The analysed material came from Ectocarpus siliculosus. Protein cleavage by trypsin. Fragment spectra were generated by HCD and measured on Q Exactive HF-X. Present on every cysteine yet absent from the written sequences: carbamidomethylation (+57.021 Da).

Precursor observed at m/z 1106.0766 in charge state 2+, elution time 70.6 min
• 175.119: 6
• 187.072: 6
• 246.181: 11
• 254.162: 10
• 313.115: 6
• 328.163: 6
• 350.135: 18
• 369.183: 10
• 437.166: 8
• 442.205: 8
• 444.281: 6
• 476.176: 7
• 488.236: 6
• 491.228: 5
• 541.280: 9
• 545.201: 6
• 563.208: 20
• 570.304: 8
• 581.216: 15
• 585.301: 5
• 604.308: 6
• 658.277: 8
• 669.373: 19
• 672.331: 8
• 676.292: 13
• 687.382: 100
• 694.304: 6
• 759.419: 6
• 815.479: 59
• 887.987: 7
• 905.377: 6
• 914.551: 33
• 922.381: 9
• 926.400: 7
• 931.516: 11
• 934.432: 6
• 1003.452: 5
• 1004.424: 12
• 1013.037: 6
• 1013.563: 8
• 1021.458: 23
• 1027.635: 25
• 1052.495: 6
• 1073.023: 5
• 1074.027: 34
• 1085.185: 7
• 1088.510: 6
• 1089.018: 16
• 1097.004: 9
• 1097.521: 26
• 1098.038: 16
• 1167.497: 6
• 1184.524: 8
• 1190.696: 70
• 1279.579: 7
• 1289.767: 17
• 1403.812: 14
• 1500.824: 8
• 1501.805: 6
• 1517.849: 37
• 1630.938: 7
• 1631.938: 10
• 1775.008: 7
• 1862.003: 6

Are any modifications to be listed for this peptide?
No modifications to list.

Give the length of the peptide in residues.
20 residues.

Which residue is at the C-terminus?
That is lysine (K).

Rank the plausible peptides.
DAYSGSINNVYIVKPTGWVK (near certain)

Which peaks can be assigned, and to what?
y6 687.382, y10 1190.696, y7 815.479, y13 1517.849, y8 914.551, y9 1027.635, b10 1021.458, b6-H2O 563.208, y6-H2O 669.373, b3 350.135, y11 1289.767, b6 581.216, y12 1403.812, b7-H2O 676.292, b10-NH3 1004.424, y2 246.181, y17²⁺ 931.516, y14+i 1631.938, int(PTGWV) 541.280, b9 922.381, b4 437.166, b11 1184.524, y13-NH3 1500.824, b12-H2O 1279.579, b5-H2O 476.176, y14 1630.938, y16 1775.008, y16²⁺ 887.987, y17 1862.003, b9-NH3 905.377, b7 694.304, b2 187.072, y18²⁺ 1013.037, y13²⁺ 759.419, int(NNV) 328.163, b11-NH3 1167.497, b10-H2O 1003.452, int(NNVY) 491.228

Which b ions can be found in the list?
b2, b3, b4, b6, b7, b9, b10 and b11.

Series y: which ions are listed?
y2, y6, y7, y8, y9, y10, y11, y12, y13, y14, y16, y17 and y18.